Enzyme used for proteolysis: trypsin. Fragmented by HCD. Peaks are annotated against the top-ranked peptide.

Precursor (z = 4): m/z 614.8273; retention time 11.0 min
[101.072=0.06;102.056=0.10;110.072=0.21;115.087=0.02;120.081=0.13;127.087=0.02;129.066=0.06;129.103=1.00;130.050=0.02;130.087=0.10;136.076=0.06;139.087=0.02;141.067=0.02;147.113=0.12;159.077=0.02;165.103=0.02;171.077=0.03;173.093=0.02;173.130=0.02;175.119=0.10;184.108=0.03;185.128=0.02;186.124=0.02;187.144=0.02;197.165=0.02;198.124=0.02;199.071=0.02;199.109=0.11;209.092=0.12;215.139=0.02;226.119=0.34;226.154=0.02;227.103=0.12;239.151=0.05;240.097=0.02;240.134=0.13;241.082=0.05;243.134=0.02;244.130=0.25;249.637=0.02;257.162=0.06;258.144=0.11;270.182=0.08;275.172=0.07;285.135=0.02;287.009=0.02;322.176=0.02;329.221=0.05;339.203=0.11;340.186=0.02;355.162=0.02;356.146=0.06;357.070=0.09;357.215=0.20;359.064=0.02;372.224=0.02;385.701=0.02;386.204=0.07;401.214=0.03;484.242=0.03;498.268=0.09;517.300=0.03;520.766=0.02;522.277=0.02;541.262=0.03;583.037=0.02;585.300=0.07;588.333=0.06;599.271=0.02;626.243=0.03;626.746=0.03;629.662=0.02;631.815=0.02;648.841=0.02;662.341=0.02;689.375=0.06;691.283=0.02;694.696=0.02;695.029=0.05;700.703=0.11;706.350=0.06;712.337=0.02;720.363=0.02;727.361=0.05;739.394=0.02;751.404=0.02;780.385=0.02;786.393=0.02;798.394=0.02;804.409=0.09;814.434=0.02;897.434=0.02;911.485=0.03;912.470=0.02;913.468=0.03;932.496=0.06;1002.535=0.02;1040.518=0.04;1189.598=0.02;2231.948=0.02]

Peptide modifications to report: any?
No, nothing to report.

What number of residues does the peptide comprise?
Residues: 21.

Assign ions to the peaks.
| m/z | ion |
|---|---|
| 129.103 | y1-H2O+ |
| 226.119 | b2-H2O+ |
| 244.130 | b2+ |
| 357.215 | b3+ |
| 227.103 | b2-NH3+ |
| 147.113 | y1+ |
| 258.144 | y2-NH3+ |
| 700.703 | y18+++ |
| 339.203 | b3-H2O+ |
| 130.087 | y1-NH3+ |
| 102.056 | imm. E |
| 804.409 | y7+ |
| 275.172 | y2+ |
| 386.204 | y3-H2O+ |
| 356.146 | PEE internal |
| 689.375 | y6+ |
| 257.162 | y2-H2O+ |
| 101.072 | imm. Q |
| 932.496 | y8+ |
| 588.333 | y5+ |
| 727.361 | PEEKDK internal |
| 329.221 | a3+ |
| 517.300 | y4+ |
| 484.242 | PEEK internal |
| 1189.598 | y10+ |
| 751.404 | y13++ |
| 340.186 | b3-NH3+ |
| 786.393 | y7-H2O+ |
| 599.271 | PEEKD internal |
| 522.277 | y9-NH3++ |
| 372.224 | KDK internal |

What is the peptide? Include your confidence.
1. DKIPEEKDKALEQKDTALEQK (99%)

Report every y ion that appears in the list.
y1, y2, y4, y5, y6, y7, y8, y10, y13 and y18.

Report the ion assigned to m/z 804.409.
The m/z 804.409 peak is y7+, meaning the last 7 residues (DTALEQK), charge 1+.